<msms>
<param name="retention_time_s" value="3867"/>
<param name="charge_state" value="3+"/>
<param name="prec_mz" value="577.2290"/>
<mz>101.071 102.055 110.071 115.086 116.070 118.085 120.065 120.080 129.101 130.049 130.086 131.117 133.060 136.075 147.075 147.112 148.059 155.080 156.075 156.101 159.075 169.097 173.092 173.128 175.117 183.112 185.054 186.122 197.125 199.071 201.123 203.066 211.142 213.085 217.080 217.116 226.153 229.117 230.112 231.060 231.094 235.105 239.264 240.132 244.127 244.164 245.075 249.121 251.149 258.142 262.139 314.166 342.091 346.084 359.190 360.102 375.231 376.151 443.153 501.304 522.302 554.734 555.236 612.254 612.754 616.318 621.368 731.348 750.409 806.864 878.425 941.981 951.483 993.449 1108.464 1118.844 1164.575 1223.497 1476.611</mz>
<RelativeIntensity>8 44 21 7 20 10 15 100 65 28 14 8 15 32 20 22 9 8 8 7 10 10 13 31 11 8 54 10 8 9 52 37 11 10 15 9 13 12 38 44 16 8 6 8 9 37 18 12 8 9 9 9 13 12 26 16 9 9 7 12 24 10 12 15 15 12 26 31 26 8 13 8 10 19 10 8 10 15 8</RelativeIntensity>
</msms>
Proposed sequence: DDEFDDDFDDEKPK
Est. probability: 99%
Theoretical neutral mass: 1728.6639 Da
Precursor error: +0.8 ppm
Matched intensity: 42%
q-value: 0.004
Taxon: Blautia producta
Termini: one end was not made by the enzyme
Order not fixed by the main ion series: E11-K12
Peak assignments:
102.06	imm E
120.08	imm F
129.10	y1-H2O
130.09	y1-NH3
147.11	y1
203.07	a2
226.15	y2-H2O
231.06	b2
244.16	y2
251.15	y4++
342.09	b3-H2O
346.08	internal-DDD
360.10	b3
501.30	y4
554.73	y9++
555.24	y9++ M+1
612.25	y10++
612.75	y10++ M+1
616.32	y5
731.35	y6
878.43	y7
993.45	y8
1108.46	y9
1223.50	y10

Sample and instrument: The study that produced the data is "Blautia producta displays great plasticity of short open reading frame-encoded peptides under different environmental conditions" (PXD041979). The sample is from Blautia producta ATCC 27340 = DSM 2950. Experimental condition: strain: DSM 2950; genome: CP039126; material: cells; time: exponential phase; medium: YCFA; extract: low-molecular-weight fraction, basic depletion (ACN/TEAB). The digesting enzyme was trypsin. Fragmentation | HCD.